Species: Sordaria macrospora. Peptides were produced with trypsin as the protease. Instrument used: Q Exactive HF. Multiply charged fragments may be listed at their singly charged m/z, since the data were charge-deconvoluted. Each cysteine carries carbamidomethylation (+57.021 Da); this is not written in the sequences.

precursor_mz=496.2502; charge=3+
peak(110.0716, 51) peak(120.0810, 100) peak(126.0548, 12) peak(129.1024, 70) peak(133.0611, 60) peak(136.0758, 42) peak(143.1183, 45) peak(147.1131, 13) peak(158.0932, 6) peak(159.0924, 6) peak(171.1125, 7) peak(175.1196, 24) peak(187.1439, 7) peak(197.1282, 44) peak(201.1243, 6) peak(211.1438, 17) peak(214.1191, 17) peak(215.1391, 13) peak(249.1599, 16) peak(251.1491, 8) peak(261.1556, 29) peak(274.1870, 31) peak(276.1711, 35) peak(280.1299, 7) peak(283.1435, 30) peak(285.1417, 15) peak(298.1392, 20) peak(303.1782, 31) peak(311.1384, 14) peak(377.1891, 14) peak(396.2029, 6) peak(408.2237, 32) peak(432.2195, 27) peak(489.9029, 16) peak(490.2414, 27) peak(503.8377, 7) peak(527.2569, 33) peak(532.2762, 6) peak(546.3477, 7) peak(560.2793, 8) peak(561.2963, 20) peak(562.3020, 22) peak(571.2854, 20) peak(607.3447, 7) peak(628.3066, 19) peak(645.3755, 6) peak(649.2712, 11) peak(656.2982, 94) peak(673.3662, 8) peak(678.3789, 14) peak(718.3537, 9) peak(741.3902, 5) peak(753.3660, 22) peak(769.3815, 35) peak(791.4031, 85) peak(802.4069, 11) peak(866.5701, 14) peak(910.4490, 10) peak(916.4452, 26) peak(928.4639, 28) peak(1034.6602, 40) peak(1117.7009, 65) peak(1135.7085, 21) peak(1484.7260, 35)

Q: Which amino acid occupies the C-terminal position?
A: It is asparagine (N).

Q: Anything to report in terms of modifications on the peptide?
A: Modifications to report: none.

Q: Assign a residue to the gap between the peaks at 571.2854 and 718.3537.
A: The residue matching the gap of 147.0683 is phenylalanine (F), residue mass 147.0684.

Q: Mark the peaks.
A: 120.08 Imm-F | 656.30 b(6) | 133.06 y(1) | 136.08 Imm-Y | 769.38 b(7) | 527.26 b(5) | 408.22 y(3) | 261.16 y(2) | 490.24 precursor-H2O+++ | 916.45 b(8) | 571.29 y(4) | 628.31 y(10)-H2O++ | 718.35 y(5) | 158.09 b(3)++ | 741.39 a(7)

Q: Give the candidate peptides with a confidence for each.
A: GRTPDELFYFKN
Match confidence: 99%

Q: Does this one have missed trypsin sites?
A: The number of missed sites is 2: after R2 and K11.